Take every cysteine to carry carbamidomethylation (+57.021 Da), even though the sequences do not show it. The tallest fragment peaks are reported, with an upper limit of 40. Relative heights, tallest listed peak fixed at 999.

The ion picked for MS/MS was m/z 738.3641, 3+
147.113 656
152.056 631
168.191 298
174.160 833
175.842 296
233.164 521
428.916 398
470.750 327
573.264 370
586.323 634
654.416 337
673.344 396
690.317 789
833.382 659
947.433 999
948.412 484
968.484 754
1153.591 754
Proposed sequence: NFTHIINAGANLNCSPEAAAK
How sure: 0.90
Lower-ranked matches: none
Modified residues: only the fixed ones | Chemical formula: C94H149N29O31S | Error: +0.4 ppm | Taxon: Caenorhabditis elegans | Measured neutral mass: 2212.070 Da
Matched peaks:
ion	m/z
y1	147.11
y6	586.32
y7	673.34
y8	833.38
y9	947.43
b9	968.48
b11	1153.59

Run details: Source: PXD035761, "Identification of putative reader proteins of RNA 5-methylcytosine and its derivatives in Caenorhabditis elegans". The material is from Caenorhabditis elegans. The sample: material: whole worm lysate, RNA bait pulldown; time: gravid adult; medium: NGM plates with E. coli HB101. Digestion: trypsin. The measurements were made on Q Exactive. The software merged each recognised isotope cluster into one peak at charge 1.